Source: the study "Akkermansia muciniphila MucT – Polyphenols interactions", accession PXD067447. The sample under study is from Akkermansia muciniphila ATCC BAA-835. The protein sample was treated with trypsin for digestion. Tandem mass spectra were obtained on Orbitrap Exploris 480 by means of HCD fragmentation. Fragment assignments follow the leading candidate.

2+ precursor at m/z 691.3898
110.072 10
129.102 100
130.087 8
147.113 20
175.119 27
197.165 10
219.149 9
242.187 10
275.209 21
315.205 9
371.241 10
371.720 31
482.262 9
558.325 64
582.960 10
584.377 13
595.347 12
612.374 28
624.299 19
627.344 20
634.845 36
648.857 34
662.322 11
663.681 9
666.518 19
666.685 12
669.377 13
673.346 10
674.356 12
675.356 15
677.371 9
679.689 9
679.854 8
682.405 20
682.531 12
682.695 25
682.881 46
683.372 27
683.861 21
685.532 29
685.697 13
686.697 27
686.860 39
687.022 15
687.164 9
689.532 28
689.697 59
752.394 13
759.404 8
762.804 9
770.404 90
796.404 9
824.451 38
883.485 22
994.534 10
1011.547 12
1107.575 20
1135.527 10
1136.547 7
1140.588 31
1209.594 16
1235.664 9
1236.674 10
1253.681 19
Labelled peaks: {"y1+ +K": 147.113, "y2+ +K": 275.209, "y5+ +GPE": 558.325, "y6+ +D": 673.346, "y7+ +P": 770.404, "y8+ +L": 883.485, "y9+ +Q": 1011.547, "y10+ +E": 1140.588, "y11+ +L": 1253.681, "y11++": 627.344, "b2+ +KL": 242.187, "b5+ +EQL": 612.374, "b7+ +PD": 824.451, "b10+ +GPE": 1107.575, "b11+ +K": 1235.664, "y1-H2O+": 129.102, "y1-NH3+": 130.087, "y7-H2O+": 752.394, "y9-NH3+": 994.534, "b4-NH3+": 482.262, "b5-NH3+": 595.347, "a5+": 584.377, "precursor-NH3++": 682.881, "internal PDGPEK": 624.299, "b11+ 13C": 1236.674}
Ranked matches: {"KLEQLPDGPEKK": "almost certain"}
Modifications: none
Formula: C61H104N16O20
Calculated monoisotopic mass: 1380.7613 Da
Precursor mass error: +2.7 ppm
Share of listed intensity explained: 49%
Source protein: Alpha-2-macroglobulin domain protein (Amuc_1565, B2ULJ9)
Protein's organism: Akkermansia muciniphila
Neutral mass: 1380.765 Da